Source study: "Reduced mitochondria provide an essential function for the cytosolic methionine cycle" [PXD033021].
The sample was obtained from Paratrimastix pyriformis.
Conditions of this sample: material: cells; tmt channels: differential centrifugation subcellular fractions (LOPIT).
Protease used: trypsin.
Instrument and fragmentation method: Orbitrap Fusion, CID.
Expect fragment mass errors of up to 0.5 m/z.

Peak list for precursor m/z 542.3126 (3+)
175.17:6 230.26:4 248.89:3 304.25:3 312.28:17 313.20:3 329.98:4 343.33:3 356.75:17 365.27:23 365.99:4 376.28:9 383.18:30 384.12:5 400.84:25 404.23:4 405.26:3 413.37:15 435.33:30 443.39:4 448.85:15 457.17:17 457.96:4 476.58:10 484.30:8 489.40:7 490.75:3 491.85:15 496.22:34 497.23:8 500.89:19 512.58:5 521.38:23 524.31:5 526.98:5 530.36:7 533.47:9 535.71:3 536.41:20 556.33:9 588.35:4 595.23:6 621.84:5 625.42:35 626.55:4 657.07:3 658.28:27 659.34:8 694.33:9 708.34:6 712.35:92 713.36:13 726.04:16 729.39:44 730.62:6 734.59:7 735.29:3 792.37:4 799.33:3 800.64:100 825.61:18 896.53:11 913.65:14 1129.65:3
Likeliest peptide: [TMT6plex]-ISDIAAISEIAHR [confident]
Monoisotopic mass: 1623.9147 Da
Precursor error: +0.8 ppm
Matched intensity: 77%
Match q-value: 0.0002
Source protein: Methionine gamma-lyase (PAPYR_5066, A0ABQ8UQM8)
Species: Paratrimastix pyriformis
Precursor neutral mass: 1623.916 Da
Identified fragments: y1 = 175.17 | y4++ = 248.89 | y2 = 312.28 | b1 = 343.33 | y6++ = 356.75 | y3-H2O or b5++ = 365.27 | y3 = 383.18 | y3 13C = 384.12 | b6++ = 400.84 | y7++ = 413.37 | y8++ = 448.85 | b7++ = 457.17 | y9++ = 484.30 | b8-H2O++ = 491.85 | y4 = 496.22 | y4 13C = 497.23 | b8++ = 500.89 | p-H2O+++ = 536.41 | b9-H2O++ = 556.33 | b10++ = 621.84 | y5 = 625.42 | y5 13C = 626.55 | b4 = 658.28 | b4 13C = 659.34 | y6 = 712.35 | y6 13C = 713.36 | b12++ = 726.04 | b5 = 729.39 | b6 = 800.64 | y7 = 825.61 | y8 = 896.53 | b7 = 913.65 | b9 = 1129.65